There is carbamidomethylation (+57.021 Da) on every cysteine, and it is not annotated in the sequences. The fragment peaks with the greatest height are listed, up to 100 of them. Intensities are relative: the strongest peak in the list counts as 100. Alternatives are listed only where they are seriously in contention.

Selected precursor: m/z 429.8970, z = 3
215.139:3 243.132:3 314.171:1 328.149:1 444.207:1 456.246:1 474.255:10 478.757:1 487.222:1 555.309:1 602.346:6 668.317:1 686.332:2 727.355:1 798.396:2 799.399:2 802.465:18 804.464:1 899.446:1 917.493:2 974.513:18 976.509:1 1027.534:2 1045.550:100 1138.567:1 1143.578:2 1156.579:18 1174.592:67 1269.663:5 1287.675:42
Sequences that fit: {"LEAGDK[+72.0211]KPETK": 0.90}
Formula: C55H94N14O21
Monoisotopic mass: 1286.6718 Da
Intensity explained: 94%
Bond coverage: 8 of 10
Protein: NADH dehydrogenase [ubiquinone] iron-sulfur protein 3, mitochondrial (Ndufs3, Q9DCT2)
Organism: Mus musculus
Peak annotations: y9 at 1045.550, y10 at 1174.592, p at 1287.675, y6 at 802.465, y8 at 974.513, y10-18 at 1156.579, y4 at 474.255, y5 at 602.346, a2 at 215.139, b2 at 243.132, y7 at 917.493, b6 at 686.332, y9-18 at 1027.534, int AGDK[+72.0211] at 444.207, y8-18^2 at 478.757, int K[+72.0211]KPE at 555.309, int PET at 328.149, b8^2 at 456.246, b3 at 314.171, b6-18 at 668.317

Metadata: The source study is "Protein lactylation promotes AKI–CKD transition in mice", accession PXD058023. organism=Mus musculus. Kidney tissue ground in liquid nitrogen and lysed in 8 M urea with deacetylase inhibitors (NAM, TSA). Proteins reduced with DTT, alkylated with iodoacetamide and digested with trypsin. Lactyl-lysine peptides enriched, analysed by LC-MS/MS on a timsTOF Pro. Experimental condition: material: kidney. Enzyme used for proteolysis: trypsin. Instrument: timsTOF Pro. Multiply charged fragments may be listed at their singly charged m/z, since the data were charge-deconvoluted.